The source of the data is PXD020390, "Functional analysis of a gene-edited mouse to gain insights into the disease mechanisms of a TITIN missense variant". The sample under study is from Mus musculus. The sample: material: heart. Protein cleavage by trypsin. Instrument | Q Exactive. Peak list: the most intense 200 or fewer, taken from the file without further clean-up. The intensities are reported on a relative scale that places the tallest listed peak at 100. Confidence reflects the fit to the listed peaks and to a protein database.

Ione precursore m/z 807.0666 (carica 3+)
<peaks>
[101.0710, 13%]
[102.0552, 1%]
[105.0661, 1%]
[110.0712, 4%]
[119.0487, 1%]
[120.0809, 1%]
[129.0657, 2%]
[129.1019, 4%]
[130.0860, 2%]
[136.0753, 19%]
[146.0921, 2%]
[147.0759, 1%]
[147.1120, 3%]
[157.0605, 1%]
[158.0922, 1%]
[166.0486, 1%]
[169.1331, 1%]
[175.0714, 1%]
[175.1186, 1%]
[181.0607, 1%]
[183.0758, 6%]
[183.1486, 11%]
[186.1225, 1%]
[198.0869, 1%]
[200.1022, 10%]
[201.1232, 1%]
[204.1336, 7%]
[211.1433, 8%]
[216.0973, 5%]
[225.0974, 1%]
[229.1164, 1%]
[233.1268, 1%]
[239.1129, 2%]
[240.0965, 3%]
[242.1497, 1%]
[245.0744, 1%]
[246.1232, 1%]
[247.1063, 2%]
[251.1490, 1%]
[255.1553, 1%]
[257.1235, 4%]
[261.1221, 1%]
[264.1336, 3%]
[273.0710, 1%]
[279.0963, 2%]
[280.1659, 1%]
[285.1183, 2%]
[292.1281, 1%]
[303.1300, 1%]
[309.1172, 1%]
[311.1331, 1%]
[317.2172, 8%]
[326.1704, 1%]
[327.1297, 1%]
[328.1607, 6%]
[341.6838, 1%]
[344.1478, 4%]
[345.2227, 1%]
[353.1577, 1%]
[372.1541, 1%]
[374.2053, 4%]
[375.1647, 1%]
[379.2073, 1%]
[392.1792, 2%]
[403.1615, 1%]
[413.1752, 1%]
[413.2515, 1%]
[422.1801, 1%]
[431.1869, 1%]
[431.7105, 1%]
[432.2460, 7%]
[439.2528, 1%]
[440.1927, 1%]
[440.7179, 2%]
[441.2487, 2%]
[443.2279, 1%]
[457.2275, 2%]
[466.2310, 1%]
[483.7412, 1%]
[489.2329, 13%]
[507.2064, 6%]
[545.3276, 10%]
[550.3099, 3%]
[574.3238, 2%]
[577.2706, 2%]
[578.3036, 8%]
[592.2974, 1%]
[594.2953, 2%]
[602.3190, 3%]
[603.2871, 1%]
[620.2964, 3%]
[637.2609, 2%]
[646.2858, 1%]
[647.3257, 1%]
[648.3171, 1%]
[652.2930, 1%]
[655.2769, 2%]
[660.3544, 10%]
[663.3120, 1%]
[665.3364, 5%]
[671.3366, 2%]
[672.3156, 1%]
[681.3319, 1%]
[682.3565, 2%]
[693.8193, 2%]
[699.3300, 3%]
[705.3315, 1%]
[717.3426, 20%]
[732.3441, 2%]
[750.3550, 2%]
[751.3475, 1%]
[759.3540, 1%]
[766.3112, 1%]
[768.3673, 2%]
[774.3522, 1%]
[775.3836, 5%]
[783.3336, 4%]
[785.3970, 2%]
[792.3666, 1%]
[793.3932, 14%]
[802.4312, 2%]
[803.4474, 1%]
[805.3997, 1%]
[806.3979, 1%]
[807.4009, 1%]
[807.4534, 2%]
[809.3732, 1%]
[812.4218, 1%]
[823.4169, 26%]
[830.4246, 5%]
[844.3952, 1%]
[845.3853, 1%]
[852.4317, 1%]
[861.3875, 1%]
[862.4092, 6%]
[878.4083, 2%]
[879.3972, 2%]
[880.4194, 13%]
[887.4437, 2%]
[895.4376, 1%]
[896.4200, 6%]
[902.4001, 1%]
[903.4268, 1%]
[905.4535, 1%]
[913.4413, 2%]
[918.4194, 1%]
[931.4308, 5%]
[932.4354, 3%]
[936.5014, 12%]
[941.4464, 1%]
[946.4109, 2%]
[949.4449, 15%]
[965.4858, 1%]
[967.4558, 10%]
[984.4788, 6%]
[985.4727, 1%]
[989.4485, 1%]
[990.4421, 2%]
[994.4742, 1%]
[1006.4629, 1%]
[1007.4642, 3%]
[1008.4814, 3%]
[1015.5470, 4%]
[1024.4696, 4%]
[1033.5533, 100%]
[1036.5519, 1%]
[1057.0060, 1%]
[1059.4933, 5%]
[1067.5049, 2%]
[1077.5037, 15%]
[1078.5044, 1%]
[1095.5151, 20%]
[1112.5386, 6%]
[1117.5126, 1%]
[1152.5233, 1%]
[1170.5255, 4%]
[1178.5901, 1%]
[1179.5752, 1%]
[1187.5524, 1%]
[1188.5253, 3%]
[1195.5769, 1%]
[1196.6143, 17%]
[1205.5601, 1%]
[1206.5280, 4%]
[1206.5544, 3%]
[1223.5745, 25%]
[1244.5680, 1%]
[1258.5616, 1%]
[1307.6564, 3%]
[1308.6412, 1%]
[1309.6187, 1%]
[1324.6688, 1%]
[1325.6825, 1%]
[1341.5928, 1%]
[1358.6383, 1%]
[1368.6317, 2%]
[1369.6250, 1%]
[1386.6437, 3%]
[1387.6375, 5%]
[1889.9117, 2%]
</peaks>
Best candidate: AQQIHSQSSQQYPLYDLDLGK (99%)
Modifications: none
Chemical formula: C106H163N29O36
Calculated mass: 2418.1816 Da
Precursor mass error: -1.5 ppm
Bond coverage: 19 of 20
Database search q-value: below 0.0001
Protein: Desmoplakin (Dsp, E9Q557)
Organism: Mus musculus
Observed mass: 2418.178 Da
Order not fixed by the main ion series: A1-Q2
Ion assignments: y9 = 1033.5533, y7 = 823.4169, b11 = 1223.5745, b10 = 1095.5151, int. PLYDLD = 717.3426, imm. Y = 136.0753, y10 = 1196.6143, b9-18 = 949.4449, b10-18 = 1077.5037, b7 = 793.3932, int. PLYD = 489.2329, b8 = 880.4194, imm. Q = 101.0710, y8 = 936.5014, int. PL-28 = 183.1486, y6 = 660.3544, b9 = 967.4558, y5 = 545.3276, b2 = 200.1022, y3 = 317.2172, int. PL = 211.1433, b5 = 578.3036, y2 = 204.1336, y4 = 432.2460, b3 = 328.1607, b8-18 = 862.4092, int. YDLD = 507.2064, b2-17 = 183.0758, b6 = 665.3364, b7-18 = 775.3836, int. SQ = 216.0973, b12 13C = 1387.6375, imm. H = 110.0712, int. YPL = 374.2053, y1-18 = 129.1019, int. QQ = 257.1235, y9-18 = 1015.5470, y1 = 147.1120, int. PLYDL = 602.3190, b12 = 1386.6437, a5 = 550.3099, b11-17 = 1206.5544, y11-17 = 1307.6564, int. QY-28 = 264.1336, b4 = 441.2487, int. LYD = 392.1792, y1-17 = 130.0860, b12^2+ = 693.8193, int. YD = 279.0963, int. DLDL = 457.2275, b12-18 = 1368.6317, int. SQS-18 = 285.1183, b8^2+ = 440.7179, int. QSSQ = 431.1869, int. HS = 225.0974, b11-18^2+ = 603.2871, a12 = 1358.6383, int. QY = 292.1281, int. IH = 251.1490, y2-18 = 186.1225, int. YP = 261.1221, b3-17 = 311.1331, int. DL = 229.1164, int. HSQ = 353.1577, b8-18^2+ = 431.7105, int. DL-28 = 201.1232, int. SQ-18 = 198.0869, b12-18 13C = 1369.6250, int. SS = 175.0714, int. QIH = 379.2073, int. YP-28 = 233.1268, int. SQS = 303.1300, a11 = 1195.5769, y11 = 1324.6688, b6-18 = 647.3257, y11 13C = 1325.6825, int. SS-28 = 147.0759, b11-18 = 1205.5601, int. SS-18 = 157.0605, a8 = 852.4317, int. QI = 242.1497, y7-18 = 805.3997, a4 = 413.2515, b10-18 13C = 1078.5044, b17^2+ = 994.4742